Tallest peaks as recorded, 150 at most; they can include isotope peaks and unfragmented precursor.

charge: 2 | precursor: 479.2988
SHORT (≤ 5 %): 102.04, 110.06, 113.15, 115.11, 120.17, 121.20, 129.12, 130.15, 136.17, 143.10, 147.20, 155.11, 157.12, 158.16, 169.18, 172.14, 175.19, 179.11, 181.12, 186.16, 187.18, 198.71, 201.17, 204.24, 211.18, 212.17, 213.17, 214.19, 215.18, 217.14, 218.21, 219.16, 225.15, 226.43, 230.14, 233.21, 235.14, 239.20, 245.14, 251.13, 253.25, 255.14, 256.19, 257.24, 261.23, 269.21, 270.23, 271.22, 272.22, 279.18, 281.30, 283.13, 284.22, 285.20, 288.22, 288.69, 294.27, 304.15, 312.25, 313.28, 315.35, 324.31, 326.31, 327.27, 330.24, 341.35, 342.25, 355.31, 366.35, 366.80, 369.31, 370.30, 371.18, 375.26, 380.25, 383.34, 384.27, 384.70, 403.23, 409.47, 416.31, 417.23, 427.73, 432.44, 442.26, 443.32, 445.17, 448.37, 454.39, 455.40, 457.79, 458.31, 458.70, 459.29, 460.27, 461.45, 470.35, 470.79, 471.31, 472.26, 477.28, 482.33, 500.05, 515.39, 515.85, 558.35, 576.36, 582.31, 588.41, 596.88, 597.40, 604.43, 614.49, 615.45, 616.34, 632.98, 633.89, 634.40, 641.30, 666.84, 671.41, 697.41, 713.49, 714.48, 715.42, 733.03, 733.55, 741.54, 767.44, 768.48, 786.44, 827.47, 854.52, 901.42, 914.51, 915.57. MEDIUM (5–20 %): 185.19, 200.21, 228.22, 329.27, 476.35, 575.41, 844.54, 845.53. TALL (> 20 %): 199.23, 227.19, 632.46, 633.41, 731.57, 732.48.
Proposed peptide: ILVGVFGPR, 99%
Elemental formula: C46H76N12O10 | Calculated monoisotopic mass: 956.5807 Da | Error: +2.4 ppm | Backbone bonds with an ion: 6 of 8 | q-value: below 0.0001 | Measured neutral mass: 956.583 Da | Order taken from the database: G7-R9
Matched peaks: 329.27 y3, 476.35 y4, 575.41 y5, 632.46 y6, 731.57 y7, 844.54 y8, 227.19 b2, 383.34 b4, 157.12 y1-H2O, 255.14 y2-NH3, 312.25 y3-NH3, 459.29 y4-NH3, 199.23 a2, 120.17 Imm-F, 460.27 y4-NH3 iso1, 477.28 y4 iso1, 576.36 y5 iso1, 732.48 y7 iso1, 845.53 y8 iso1

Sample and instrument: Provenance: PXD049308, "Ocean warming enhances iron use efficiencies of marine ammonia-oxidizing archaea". Organism of origin: Nitrosopumilus maritimus SCM1. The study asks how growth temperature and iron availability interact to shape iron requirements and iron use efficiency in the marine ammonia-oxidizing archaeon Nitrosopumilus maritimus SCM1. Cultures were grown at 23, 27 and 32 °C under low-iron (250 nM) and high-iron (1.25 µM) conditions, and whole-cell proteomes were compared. Recorded for this sample: strain: SCM1; material: whole cells; medium: trace metal clean medium with 1 mM ammonia. Enzymatic digestion was performed using trypsin. The experiment used Orbitrap Fusion as its mass spectrometer. Fragment m/z values are accurate only to about 0.5.